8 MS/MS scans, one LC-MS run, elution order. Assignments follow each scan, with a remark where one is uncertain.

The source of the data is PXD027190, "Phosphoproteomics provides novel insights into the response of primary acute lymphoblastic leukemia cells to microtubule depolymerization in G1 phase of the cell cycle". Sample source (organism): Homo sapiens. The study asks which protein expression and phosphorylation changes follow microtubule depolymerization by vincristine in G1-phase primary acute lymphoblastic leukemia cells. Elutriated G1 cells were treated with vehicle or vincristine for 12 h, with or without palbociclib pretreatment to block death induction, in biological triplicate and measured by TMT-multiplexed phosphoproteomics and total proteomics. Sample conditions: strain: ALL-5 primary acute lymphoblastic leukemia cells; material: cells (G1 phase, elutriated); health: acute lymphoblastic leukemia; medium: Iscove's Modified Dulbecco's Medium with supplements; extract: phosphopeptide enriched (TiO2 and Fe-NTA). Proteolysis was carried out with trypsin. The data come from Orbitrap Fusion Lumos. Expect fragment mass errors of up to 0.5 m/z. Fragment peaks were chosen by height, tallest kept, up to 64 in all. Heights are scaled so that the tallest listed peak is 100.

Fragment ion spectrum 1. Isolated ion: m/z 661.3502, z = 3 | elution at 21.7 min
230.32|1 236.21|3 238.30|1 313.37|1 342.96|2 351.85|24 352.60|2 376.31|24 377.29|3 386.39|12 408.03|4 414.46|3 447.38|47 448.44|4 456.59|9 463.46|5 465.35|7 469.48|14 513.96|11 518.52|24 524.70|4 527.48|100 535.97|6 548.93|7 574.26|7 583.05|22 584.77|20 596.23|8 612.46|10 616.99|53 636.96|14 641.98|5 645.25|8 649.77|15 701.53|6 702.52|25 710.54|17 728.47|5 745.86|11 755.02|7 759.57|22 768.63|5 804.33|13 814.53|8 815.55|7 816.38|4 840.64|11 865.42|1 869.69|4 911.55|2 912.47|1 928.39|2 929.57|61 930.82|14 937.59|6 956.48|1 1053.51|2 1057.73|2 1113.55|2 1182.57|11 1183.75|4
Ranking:
#1 (+229.16)-VLTANSNPSS(+79.97)PSAAK(+229.16) (confidence 98%)
Elemental formula: C76[13C]8H143N20[15N]2O30P | Intensity explained: 61% | Source protein: MRG/MORF4L-binding protein (MRGBP, Q9NV56)
Marked peaks:
230.32|1(unknown) 236.21|3(unknown) 238.30|1(unknown) 313.37|1(unknown) 342.96|2(unknown) 351.85|24(y5^2+) 352.60|2(unknown) 376.31|24(y1) 377.29|3(y1 13C) 386.39|12(y6-H3PO4^2+) 408.03|4(unknown) 414.46|3(a2) 447.38|47(y2) 448.44|4(y2 13C) 456.59|9(unknown) 463.46|5(unknown) 465.35|7(b7^2+) 469.48|14(unknown) 513.96|11(b8^2+) 518.52|24(y3 or y8-H2O^2+) 524.70|4(unknown) 527.48|100(y8^2+) 535.97|6(unknown) 548.93|7(unknown) 574.26|7(unknown) 583.05|22(unknown) 584.77|20(y9^2+) 596.23|8(unknown) 612.46|10(unknown) 616.99|53(unknown) 636.96|14(unknown) 641.98|5(unknown) 645.25|8(unknown) 649.77|15(unknown) 701.53|6(unknown) 702.52|25(y5) 710.54|17(b5-H2O) 728.47|5(b5) 745.86|11(unknown) 755.02|7(b14-H3PO4^2+) 759.57|22(b13-H2O^2+) 768.63|5(b13^2+) 804.33|13(b14^2+) 814.53|8(unknown) 815.55|7(b6) 816.38|4(b6 13C) 840.64|11(unknown) 865.42|1(unknown) 869.69|4(unknown) 911.55|2(b7-H2O) 912.47|1(b7-H2O 13C) 928.39|2(unknown) 929.57|61(b7) 930.82|14(unknown) 937.59|6(unknown) 956.48|1(y7) 1053.51|2(y8) 1057.73|2(unknown) 1113.55|2(unknown) 1182.57|11(unknown) 1183.75|4(unknown)

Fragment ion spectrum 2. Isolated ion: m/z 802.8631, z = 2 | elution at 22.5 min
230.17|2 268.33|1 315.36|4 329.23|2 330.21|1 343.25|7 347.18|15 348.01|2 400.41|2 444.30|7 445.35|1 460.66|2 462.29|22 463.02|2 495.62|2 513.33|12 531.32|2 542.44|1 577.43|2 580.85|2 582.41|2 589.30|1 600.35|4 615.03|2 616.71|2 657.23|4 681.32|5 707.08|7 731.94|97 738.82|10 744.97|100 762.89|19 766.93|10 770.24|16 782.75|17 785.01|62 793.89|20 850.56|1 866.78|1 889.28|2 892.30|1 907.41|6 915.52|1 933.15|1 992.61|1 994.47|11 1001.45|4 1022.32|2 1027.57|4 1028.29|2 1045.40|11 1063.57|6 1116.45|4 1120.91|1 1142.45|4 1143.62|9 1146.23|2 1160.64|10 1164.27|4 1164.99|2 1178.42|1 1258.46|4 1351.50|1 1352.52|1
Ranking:
#1 (+229.16)-LTS(+79.97)SGC(+57.02)IDDATR (confidence 60%)
#2 (+229.16)-LTSS(+79.97)GC(+57.02)IDDATR (confidence 35%)
The site of the modification is ambiguous.
Source protein: Inositol hexakisphosphate and diphosphoinositol-pentakisphosphate kinase 2 (PPIP5K2, O43314)
Marked peaks for the first candidate:
230.17|2(unknown) 268.33|1(unknown) 315.36|4(a1) 329.23|2(y3-H2O) 330.21|1(unknown) 343.25|7(b1) 347.18|15(y3) 348.01|2(unknown) 400.41|2(unknown) 444.30|7(b2) 445.35|1(b2 13C) 460.66|2(unknown) 462.29|22(y4) 463.02|2(unknown) 495.62|2(unknown) 513.33|12(b3-H3PO4) 531.32|2(unknown) 542.44|1(unknown) 577.43|2(unknown) 580.85|2(unknown) 582.41|2(unknown) 589.30|1(unknown) 600.35|4(b4-H3PO4) 615.03|2(unknown) 616.71|2(unknown) 657.23|4(unknown) 681.32|5(b4-NH3) 707.08|7(unknown) 731.94|97(unknown) 738.82|10(unknown) 744.97|100(unknown) 762.89|19(unknown) 766.93|10(unknown) 770.24|16(unknown) 782.75|17(unknown) 785.01|62(unknown) 793.89|20(parent-H2O^2+) 850.56|1(unknown) 866.78|1(unknown) 889.28|2(unknown) 892.30|1(unknown) 907.41|6(y8) 915.52|1(unknown) 933.15|1(unknown) 992.61|1(unknown) 994.47|11(y9) 1001.45|4(unknown) 1022.32|2(unknown) 1027.57|4(unknown) 1028.29|2(unknown) 1045.40|11(b8-H3PO4) 1063.57|6(y10-H3PO4) 1116.45|4(unknown) 1120.91|1(unknown) 1142.45|4(unknown) 1143.62|9(b8) 1146.23|2(unknown) 1160.64|10(b9-H3PO4) 1164.27|4(unknown) 1164.99|2(unknown) 1178.42|1(unknown) 1258.46|4(b9) 1351.50|1(unknown) 1352.52|1(unknown)

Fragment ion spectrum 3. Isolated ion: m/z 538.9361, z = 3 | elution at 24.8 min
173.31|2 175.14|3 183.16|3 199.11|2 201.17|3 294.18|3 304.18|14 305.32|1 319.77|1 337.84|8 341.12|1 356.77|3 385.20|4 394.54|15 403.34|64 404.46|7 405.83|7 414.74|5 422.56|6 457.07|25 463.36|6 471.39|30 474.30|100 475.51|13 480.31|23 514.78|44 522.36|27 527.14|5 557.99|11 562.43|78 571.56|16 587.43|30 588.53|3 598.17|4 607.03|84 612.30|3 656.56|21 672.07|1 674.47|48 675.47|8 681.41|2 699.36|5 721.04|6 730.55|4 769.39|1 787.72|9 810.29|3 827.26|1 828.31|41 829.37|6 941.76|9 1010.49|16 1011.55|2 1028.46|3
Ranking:
#1 (+229.16)-QS(+79.97)SSEISLAVER (confidence 75%)
#2 (+229.16)-QSS(+79.97)SEISLAVER (confidence 25%)
The site of the modification is ambiguous.
Source protein: Protein PRRC2A (PRRC2A, P48634)
Marked peaks for the first candidate:
173.31|2(unknown) 175.14|3(y1) 183.16|3(unknown) 199.11|2(unknown) 201.17|3(unknown) 294.18|3(y5^2+) 304.18|14(y2) 305.32|1(unknown) 319.77|1(unknown) 337.84|8(y6^2+) 341.12|1(unknown) 356.77|3(unknown) 385.20|4(unknown) 394.54|15(y7^2+) 403.34|64(y3) 404.46|7(y3 13C) 405.83|7(unknown) 414.74|5(unknown) 422.56|6(b6-H3PO4^2+) 457.07|25(unknown) 463.36|6(unknown) 471.39|30(b6^2+) 474.30|100(y4) 475.51|13(unknown) 480.31|23(unknown) 514.78|44(b7^2+) 522.36|27(b8-H3PO4^2+) 527.14|5(unknown) 557.99|11(b9-H3PO4^2+) 562.43|78(b8-H2O^2+) 571.56|16(b8^2+) 587.43|30(y5) 588.53|3(y5 13C) 598.17|4(unknown) 607.03|84(b9^2+) 612.30|3(b3) 656.56|21(b10^2+) 672.07|1(unknown) 674.47|48(y6) 675.47|8(y6 13C) 681.41|2(unknown) 699.36|5(b4) 721.04|6(b11^2+) 730.55|4(b5-H3PO4) 769.39|1(unknown) 787.72|9(y7) 810.29|3(unknown) 827.26|1(unknown) 828.31|41(b5) 829.37|6(b5 13C) 941.76|9(unknown) 1010.49|16(b7-H2O) 1011.55|2(b7-H2O 13C) 1028.46|3(b7)

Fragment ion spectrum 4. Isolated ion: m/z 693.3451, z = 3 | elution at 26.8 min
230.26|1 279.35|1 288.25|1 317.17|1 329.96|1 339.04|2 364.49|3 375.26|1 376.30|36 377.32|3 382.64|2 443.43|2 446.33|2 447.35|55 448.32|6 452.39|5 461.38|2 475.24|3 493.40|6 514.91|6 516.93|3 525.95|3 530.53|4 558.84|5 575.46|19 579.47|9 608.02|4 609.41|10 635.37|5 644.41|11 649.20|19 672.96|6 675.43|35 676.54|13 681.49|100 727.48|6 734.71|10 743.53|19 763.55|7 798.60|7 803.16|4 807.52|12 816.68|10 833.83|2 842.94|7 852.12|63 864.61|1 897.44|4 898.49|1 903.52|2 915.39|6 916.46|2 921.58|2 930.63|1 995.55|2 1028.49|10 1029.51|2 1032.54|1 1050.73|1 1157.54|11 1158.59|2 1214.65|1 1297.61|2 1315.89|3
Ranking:
#1 (+229.16)-SASS(+79.97)SWLEGTSTQAK(+229.16) (confidence 70%)
#2 (+229.16)-SASSS(+79.97)WLEGTSTQAK(+229.16) (confidence 20%)
#3 (+229.16)-SAS(+79.97)SSWLEGTSTQAK(+229.16) (confidence 10%)
The site of the modification is ambiguous.
Source protein: Protein phosphatase 1 regulatory subunit 12C (PPP1R12C, Q9BZL4)
Marked peaks for the first candidate:
230.26|1(unknown) 279.35|1(unknown) 288.25|1(unknown) 317.17|1(unknown) 329.96|1(unknown) 339.04|2(unknown) 364.49|3(unknown) 375.26|1(unknown) 376.30|36(y1) 377.32|3(y1 13C) 382.64|2(unknown) 443.43|2(unknown) 446.33|2(unknown) 447.35|55(y2) 448.32|6(y2 13C) 452.39|5(y7-H2O^2+) 461.38|2(y7^2+) 475.24|3(b3) 493.40|6(unknown) 514.91|6(b7^2+) 516.93|3(y8-H2O^2+) 525.95|3(y8^2+) 530.53|4(b8-H3PO4^2+) 558.84|5(b9-H3PO4^2+) 575.46|19(y3) 579.47|9(b8^2+) 608.02|4(b9^2+) 609.41|10(b10-H3PO4^2+) 635.37|5(unknown) 644.41|11(unknown) 649.20|19(b10-H2O^2+) 672.96|6(unknown) 675.43|35(y10^2+) 676.54|13(unknown) 681.49|100(unknown) 727.48|6(unknown) 734.71|10(unknown) 743.53|19(b12-H2O^2+) 763.55|7(y5) 798.60|7(unknown) 803.16|4(b14-H3PO4^2+) 807.52|12(b13-H2O^2+) 816.68|10(b13^2+) 833.83|2(unknown) 842.94|7(b14-H2O^2+) 852.12|63(b14^2+) 864.61|1(unknown) 897.44|4(b6-H2O) 898.49|1(b6-H2O 13C) 903.52|2(y7-H2O) 915.39|6(b6) 916.46|2(b6 13C) 921.58|2(y7) 930.63|1(unknown) 995.55|2(unknown) 1028.49|10(b7) 1029.51|2(b7 13C) 1032.54|1(unknown) 1050.73|1(unknown) 1157.54|11(b8) 1158.59|2(b8 13C) 1214.65|1(b9) 1297.61|2(b10-H2O) 1315.89|3(unknown)

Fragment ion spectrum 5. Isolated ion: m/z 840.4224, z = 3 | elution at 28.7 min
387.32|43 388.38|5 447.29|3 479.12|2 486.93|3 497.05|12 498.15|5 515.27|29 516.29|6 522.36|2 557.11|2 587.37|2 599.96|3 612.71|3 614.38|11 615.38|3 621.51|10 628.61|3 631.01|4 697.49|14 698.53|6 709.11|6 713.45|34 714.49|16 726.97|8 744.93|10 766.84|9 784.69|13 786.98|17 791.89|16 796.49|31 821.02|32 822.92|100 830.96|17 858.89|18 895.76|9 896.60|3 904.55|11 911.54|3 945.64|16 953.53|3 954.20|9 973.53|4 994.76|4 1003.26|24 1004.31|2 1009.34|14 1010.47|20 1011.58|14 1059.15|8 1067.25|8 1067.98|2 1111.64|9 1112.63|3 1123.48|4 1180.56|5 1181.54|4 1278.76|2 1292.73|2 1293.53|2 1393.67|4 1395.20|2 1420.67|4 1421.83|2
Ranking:
#1 (+229.16)-QQNLPTVTS(+79.97)PGNLM(+15.99)VVQPDR (confidence 98%)
Elemental formula: C101[13C]4H177N29[15N]O37PS | Intensity explained: 33% | Source protein: Phosphoinositide 3-kinase adapter protein 1 (PIK3AP1, Q6ZUJ8)
Marked peaks:
387.32|43(y3) 388.38|5(y3 13C) 447.29|3(unknown) 479.12|2(unknown) 486.93|3(unknown) 497.05|12(unknown) 498.15|5(unknown) 515.27|29(y4) 516.29|6(y4 13C) 522.36|2(unknown) 557.11|2(unknown) 587.37|2(unknown) 599.96|3(unknown) 612.71|3(unknown) 614.38|11(y5) 615.38|3(y5 13C) 621.51|10(y11^2+) 628.61|3(unknown) 631.01|4(unknown) 697.49|14(unknown) 698.53|6(unknown) 709.11|6(unknown) 713.45|34(y6 or b4) 714.49|16(unknown) 726.97|8(unknown) 744.93|10(unknown) 766.84|9(unknown) 784.69|13(unknown) 786.98|17(unknown) 791.89|16(unknown) 796.49|31(unknown) 821.02|32(unknown) 822.92|100(unknown) 830.96|17(unknown) 858.89|18(unknown) 895.76|9(unknown) 896.60|3(unknown) 904.55|11(unknown) 911.54|3(unknown) 945.64|16(unknown) 953.53|3(b15^2+) 954.20|9(b16-H3PO4^2+) 973.53|4(y8) 994.76|4(unknown) 1003.26|24(b16^2+) 1004.31|2(unknown) 1009.34|14(unknown) 1010.47|20(b7) 1011.58|14(b7 13C) 1059.15|8(unknown) 1067.25|8(unknown) 1067.98|2(unknown) 1111.64|9(b8) 1112.63|3(b8 13C) 1123.48|4(unknown) 1180.56|5(unknown) 1181.54|4(unknown) 1278.76|2(unknown) 1292.73|2(unknown) 1293.53|2(unknown) 1393.67|4(unknown) 1395.20|2(unknown) 1420.67|4(unknown) 1421.83|2(unknown)

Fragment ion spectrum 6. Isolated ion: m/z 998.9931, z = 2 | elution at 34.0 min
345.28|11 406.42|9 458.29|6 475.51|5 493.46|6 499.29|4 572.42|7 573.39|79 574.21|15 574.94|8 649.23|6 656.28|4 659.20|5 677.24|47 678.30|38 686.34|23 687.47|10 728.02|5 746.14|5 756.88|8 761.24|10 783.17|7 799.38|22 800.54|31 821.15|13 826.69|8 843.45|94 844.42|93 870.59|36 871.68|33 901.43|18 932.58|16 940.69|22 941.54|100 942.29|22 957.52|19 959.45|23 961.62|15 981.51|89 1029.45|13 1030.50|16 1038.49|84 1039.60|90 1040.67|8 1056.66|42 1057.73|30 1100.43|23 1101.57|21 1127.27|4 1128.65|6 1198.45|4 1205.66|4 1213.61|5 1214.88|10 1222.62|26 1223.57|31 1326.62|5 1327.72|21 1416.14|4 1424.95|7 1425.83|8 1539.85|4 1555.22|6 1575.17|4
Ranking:
#1 (+229.16)-DLDLLASVPS(+79.97)PSSSGSR (confidence 95%)
Elemental formula: C78[13C]4H139N21[15N]O33P | Intensity explained: 44% | Source protein: Stromal membrane-associated protein 2 (SMAP2, Q8WU79)
Marked peaks:
345.28|11(b1) 406.42|9(y4) 458.29|6(b2) 475.51|5(unknown) 493.46|6(y5) 499.29|4(unknown) 572.42|7(unknown) 573.39|79(b3) 574.21|15(b3 13C) 574.94|8(unknown) 649.23|6(unknown) 656.28|4(y13^2+) 659.20|5(y7-H2O) 677.24|47(y7) 678.30|38(unknown) 686.34|23(b4) 687.47|10(b4 13C) 728.02|5(unknown) 746.14|5(unknown) 756.88|8(unknown) 761.24|10(unknown) 783.17|7(unknown) 799.38|22(b5) 800.54|31(unknown) 821.15|13(unknown) 826.69|8(unknown) 843.45|94(y9-H3PO4) 844.42|93(unknown) 870.59|36(b6) 871.68|33(unknown) 901.43|18(unknown) 932.58|16(unknown) 940.69|22(unknown) 941.54|100(y9) 942.29|22(unknown) 957.52|19(b7) 959.45|23(unknown) 961.62|15(unknown) 981.51|89(unknown) 1029.45|13(y11-H3PO4) 1030.50|16(unknown) 1038.49|84(unknown) 1039.60|90(unknown) 1040.67|8(unknown) 1056.66|42(b8) 1057.73|30(b8 13C) 1100.43|23(y12-H3PO4) 1101.57|21(unknown) 1127.27|4(unknown) 1128.65|6(unknown) 1198.45|4(y12) 1205.66|4(unknown) 1213.61|5(y13-H3PO4) 1214.88|10(unknown) 1222.62|26(b10-H3PO4) 1223.57|31(unknown) 1326.62|5(y14-H3PO4) 1327.72|21(unknown) 1416.14|4(unknown) 1424.95|7(unknown) 1425.83|8(unknown) 1539.85|4(y15) 1555.22|6(unknown) 1575.17|4(unknown)

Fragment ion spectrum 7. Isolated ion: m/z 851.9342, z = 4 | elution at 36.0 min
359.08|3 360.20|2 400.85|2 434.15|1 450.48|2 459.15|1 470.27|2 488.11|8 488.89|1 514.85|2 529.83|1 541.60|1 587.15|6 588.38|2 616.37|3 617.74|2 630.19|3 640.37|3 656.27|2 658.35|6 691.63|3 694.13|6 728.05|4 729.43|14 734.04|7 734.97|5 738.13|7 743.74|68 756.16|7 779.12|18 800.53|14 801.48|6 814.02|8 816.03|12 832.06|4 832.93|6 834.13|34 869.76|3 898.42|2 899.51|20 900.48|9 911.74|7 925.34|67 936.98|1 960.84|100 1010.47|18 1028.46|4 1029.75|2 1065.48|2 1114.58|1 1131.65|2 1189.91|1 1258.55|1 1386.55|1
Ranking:
#1 (+229.16)-LSDALAVEDDQVAPVPLNVVETSS(+79.97)SVRER (confidence 30%)
#2 (+229.16)-LSDALAVEDDQVAPVPLNVVETS(+79.97)SSVRER (confidence 25%)
#3 (+229.16)-LSDALAVEDDQVAPVPLNVVETSSS(+79.97)VRER (confidence 25%)
#4 anything else (confidence 20%)
The site of the modification is ambiguous.
Source protein: Kinectin (KTN1, Q86UP2)
Marked peaks for the first candidate:
359.08|3(unknown) 360.20|2(unknown) 400.85|2(unknown) 434.15|1(unknown) 450.48|2(unknown) 459.15|1(unknown) 470.27|2(unknown) 488.11|8(unknown) 488.89|1(unknown) 514.85|2(unknown) 529.83|1(unknown) 541.60|1(unknown) 587.15|6(unknown) 588.38|2(unknown) 616.37|3(b4) 617.74|2(unknown) 630.19|3(unknown) 640.37|3(unknown) 656.27|2(unknown) 658.35|6(unknown) 691.63|3(unknown) 694.13|6(unknown) 728.05|4(unknown) 729.43|14(b5) 734.04|7(unknown) 734.97|5(unknown) 738.13|7(unknown) 743.74|68(b12^2+) 756.16|7(unknown) 779.12|18(unknown) 800.53|14(b6) 801.48|6(b6 13C) 814.02|8(unknown) 816.03|12(unknown) 832.06|4(unknown) 832.93|6(unknown) 834.13|34(unknown) 869.76|3(unknown) 898.42|2(unknown) 899.51|20(b7) 900.48|9(unknown) 911.74|7(y17-H3PO4^2+) 925.34|67(y16^2+ or b16^2+) 936.98|1(unknown) 960.84|100(y17^2+) 1010.47|18(b8-H2O or y18^2+) 1028.46|4(b8) 1029.75|2(unknown) 1065.48|2(unknown) 1114.58|1(unknown) 1131.65|2(y10-H3PO4) 1189.91|1(unknown) 1258.55|1(unknown) 1386.55|1(unknown)

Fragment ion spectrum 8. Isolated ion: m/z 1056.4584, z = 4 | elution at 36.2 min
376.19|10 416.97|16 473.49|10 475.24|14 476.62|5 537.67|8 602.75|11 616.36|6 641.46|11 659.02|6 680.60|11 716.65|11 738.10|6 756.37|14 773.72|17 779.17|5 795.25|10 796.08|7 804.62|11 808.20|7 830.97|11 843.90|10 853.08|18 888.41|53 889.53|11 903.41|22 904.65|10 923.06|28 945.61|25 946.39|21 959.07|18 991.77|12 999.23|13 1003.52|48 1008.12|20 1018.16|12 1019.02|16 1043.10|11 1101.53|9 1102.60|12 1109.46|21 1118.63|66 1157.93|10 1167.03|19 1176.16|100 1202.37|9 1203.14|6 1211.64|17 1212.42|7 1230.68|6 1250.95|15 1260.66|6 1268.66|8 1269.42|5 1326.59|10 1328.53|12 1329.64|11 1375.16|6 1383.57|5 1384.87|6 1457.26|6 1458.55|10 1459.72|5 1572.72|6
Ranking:
#1 (+229.16)-YTFDFS(+79.97)EEEDDDADDDDDDNNDLEELK(+229.16)VK(+229.16) (confidence 98%)
Elemental formula: C167[13C]12H264N36[15N]3O76P | Intensity explained: 36% | Source protein: DNA topoisomerase 2-beta (TOP2B, Q02880)
Marked peaks:
376.19|10(y1) 416.97|16(y3^2+) 473.49|10(y4^2+) 475.24|14(y2) 476.62|5(unknown) 537.67|8(unknown) 602.75|11(unknown) 616.36|6(unknown) 641.46|11(b3) 659.02|6(y7^2+) 680.60|11(unknown) 716.65|11(y8^2+) 738.10|6(unknown) 756.37|14(b4) 773.72|17(y9^2+) 779.17|5(unknown) 795.25|10(unknown) 796.08|7(unknown) 804.62|11(unknown) 808.20|7(unknown) 830.97|11(unknown) 843.90|10(unknown) 853.08|18(unknown) 888.41|53(y11^2+ or b13-H3PO4^2+) 889.53|11(unknown) 903.41|22(b5) 904.65|10(unknown) 923.06|28(y20^3+) 945.61|25(y4) 946.39|21(unknown) 959.07|18(unknown) 991.77|12(unknown) 999.23|13(unknown) 1003.52|48(b15-H3PO4^2+) 1008.12|20(unknown) 1018.16|12(unknown) 1019.02|16(unknown) 1043.10|11(unknown) 1101.53|9(unknown) 1102.60|12(unknown) 1109.46|21(unknown) 1118.63|66(unknown) 1157.93|10(unknown) 1167.03|19(unknown) 1176.16|100(unknown) 1202.37|9(unknown) 1203.14|6(unknown) 1211.64|17(unknown) 1212.42|7(unknown) 1230.68|6(unknown) 1250.95|15(unknown) 1260.66|6(unknown) 1268.66|8(y18^2+) 1269.42|5(unknown) 1326.59|10(y19^2+) 1328.53|12(b8) 1329.64|11(b8 13C) 1375.16|6(unknown) 1383.57|5(y20^2+) 1384.87|6(unknown) 1457.26|6(unknown) 1458.55|10(unknown) 1459.72|5(unknown) 1572.72|6(b10)